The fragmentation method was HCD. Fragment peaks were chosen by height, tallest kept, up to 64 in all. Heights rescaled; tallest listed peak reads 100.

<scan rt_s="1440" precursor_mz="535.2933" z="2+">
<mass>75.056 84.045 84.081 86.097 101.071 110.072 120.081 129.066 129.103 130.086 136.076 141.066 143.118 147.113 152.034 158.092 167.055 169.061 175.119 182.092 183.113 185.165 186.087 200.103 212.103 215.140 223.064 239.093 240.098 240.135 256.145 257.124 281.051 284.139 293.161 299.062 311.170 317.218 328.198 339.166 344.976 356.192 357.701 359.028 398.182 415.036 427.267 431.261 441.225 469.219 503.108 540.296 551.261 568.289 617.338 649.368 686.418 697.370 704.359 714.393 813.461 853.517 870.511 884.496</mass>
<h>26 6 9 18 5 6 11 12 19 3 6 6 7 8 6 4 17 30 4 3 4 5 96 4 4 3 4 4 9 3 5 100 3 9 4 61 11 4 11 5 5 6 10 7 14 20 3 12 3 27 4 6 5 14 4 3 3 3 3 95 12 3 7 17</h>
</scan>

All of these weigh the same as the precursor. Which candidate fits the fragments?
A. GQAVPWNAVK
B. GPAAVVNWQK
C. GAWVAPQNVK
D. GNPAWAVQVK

Answer: A
Ion types: b and y; matched: 11 for A, 1 for B, 2 for C and 1 for D.

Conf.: 99%
Annotation:
84.045 imm(Q-NH3)
84.081 imm(K-NH3)
101.071 imm(Q)
129.103 y1-H2O
130.086 y1-NH3
147.113 y1
158.092 a2
169.061 b2-NH3
186.087 b2
200.103 internal-QA
240.098 b3-NH3
256.145 internal-PW-CO
257.124 b3
284.139 internal-PW
317.218 y3
328.198 a4
339.166 b4-NH3
356.192 b4
357.701 y6²⁺
398.182 internal-PWN
431.261 y4
469.219 internal-PWNA
568.289 internal-PWNAV
617.338 y5
697.370 y6-NH3
714.393 y6
813.461 y7
884.496 y8